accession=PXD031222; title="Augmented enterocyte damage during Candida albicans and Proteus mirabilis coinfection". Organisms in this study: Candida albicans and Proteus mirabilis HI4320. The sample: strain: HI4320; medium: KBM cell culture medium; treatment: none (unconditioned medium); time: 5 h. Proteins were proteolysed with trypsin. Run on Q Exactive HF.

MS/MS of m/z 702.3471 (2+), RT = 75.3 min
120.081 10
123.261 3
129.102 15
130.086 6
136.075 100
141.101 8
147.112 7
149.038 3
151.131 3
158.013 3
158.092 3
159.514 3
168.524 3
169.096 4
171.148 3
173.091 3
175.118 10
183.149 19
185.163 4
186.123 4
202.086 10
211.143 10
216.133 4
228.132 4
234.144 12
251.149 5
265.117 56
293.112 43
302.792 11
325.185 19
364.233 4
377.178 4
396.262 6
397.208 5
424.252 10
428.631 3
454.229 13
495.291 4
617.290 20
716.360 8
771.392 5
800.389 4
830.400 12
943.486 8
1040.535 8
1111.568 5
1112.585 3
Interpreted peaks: 147.11 [y1 +K] | 234.14 [y2 +S] | 397.21 [y3 +Y] | 454.23 [y4 +G] | 617.29 [y5 +Y] | 716.36 [y6 +V] | 830.40 [y7 +N] | 943.49 [y8 +L] | 1040.54 [y9 +P] | 1111.57 [y10 +A] | 293.11 [b2 +YE] | 129.10 [y1-H2O] | 130.09 [y1-NH3] | 216.13 [y2-H2O] | 265.12 [a2] | 141.10 [internal AP-CO] | 169.10 [internal AP] | 183.15 [internal PL-CO] | 211.14 [internal PL] | 228.13 [internal LN] | 325.19 [internal PLN] | 377.18 [internal NVY] | 424.25 [internal PLNV] | 136.08 [immonium Y]
Interpretation: YEAPLNVYGYSK - secure, 99%
Modified residues: none
Elemental formula: C66H94N14O20
Mass error: +2.0 ppm
Bonds covered: 10 of 11
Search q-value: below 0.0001
Protein match: ADP-L-glycero-D-manno-heptose-6-epimerase (hldD, B4F132)
Position in protein: 133-144
Protein's organism: Proteus mirabilis
Precursor neutral mass: 1402.680 Da
Order not shown by the fragments: Y1-E2